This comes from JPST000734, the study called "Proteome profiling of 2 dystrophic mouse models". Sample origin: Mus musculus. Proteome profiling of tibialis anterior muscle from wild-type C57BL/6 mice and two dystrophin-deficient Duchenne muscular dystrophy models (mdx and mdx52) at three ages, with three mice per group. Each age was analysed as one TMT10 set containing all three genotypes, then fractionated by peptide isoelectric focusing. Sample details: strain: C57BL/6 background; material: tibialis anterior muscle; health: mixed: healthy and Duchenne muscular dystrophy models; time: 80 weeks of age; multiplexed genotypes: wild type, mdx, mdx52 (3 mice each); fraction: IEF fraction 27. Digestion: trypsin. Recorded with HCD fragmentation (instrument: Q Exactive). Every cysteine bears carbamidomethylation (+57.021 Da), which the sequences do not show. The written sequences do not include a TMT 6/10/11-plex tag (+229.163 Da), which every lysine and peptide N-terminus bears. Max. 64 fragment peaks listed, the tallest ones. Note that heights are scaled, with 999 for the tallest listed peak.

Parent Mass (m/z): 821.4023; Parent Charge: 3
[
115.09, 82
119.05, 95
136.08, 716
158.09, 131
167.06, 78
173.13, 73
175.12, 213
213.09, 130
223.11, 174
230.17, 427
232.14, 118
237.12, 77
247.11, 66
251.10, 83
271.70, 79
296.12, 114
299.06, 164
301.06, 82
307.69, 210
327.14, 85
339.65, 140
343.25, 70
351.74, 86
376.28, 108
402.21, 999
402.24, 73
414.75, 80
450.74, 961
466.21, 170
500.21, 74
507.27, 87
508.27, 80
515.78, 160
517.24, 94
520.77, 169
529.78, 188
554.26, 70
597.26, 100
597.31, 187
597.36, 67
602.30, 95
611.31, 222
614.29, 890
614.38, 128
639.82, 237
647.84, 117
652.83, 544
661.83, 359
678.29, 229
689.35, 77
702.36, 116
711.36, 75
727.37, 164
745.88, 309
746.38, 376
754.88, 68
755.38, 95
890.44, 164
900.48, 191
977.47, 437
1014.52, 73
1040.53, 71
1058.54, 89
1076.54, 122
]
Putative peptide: IRDNGDGTYTVSYLPDM[+15.9949]SGR - 0.99
Elemental formula: C101[13C]4H165N28[15N]O37S | Monoisotopic mass: 2461.1746 Da | Explained intensity: 79% | Cleavage: one end was not made by the enzyme | Order not shown by the fragments: R2-D3, N4-D6, G7-T8, Y13-L14, P15-D16, M17-S18
Labelled peaks:
mz,ion
136.08,immonium Y
158.09,y1-NH3+
175.12,y1+
213.09,internal-PD
223.11,internal-SY-CO
230.17,whole tag
232.14,y2+
251.10,internal-SY
307.69,b3++
339.65,y6++
343.25,b1+
402.21,y4-CH4SO+
450.74,b6++
466.21,y4+
517.24,y5-CH4SO+
520.77,b8-H2O++
529.78,b8++
597.36,b3-NH3+
602.30,b9-H2O++
611.31,b9++
614.29,y6-CH4SO+
614.38,b3+
652.83,b10-H2O++
661.83,b10++
678.29,y6+
702.36,b11-H2O++
711.36,b11++
727.37,y7-CH4SO+
745.88,b12-H2O++
746.38,b12-H2O++ iso1
754.88,b12++
755.38,b12++ iso1
890.44,y8-CH4SO+
900.48,b6+
977.47,y9-CH4SO+
1040.53,b8-H2O+
1058.54,b8+
1076.54,y10-CH4SO+